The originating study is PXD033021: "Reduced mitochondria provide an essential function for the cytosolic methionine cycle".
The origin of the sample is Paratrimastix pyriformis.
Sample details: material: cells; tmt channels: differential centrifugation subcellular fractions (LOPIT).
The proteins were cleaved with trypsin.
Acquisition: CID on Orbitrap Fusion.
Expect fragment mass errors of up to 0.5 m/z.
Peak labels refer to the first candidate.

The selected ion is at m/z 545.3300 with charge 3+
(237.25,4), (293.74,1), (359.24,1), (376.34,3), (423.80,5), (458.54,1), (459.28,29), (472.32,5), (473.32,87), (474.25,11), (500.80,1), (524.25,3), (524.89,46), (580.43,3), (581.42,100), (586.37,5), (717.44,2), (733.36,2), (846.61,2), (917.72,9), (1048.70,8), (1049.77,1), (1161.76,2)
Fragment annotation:
  423.80 y7^2+
  472.32 y4
  473.32 b2
  474.25 b2 M+1
  524.89 y9^2+ or b7^2+
  581.42 y10^2+
  733.36 y6
  846.61 y7
  1161.76 y10
Ranking:
#1 K[+229.1629]DIAMIFNAILR [50%]
#2 K[+229.1629]DIMAIFNAILR [5%]
The order of two neighbouring residues is in doubt.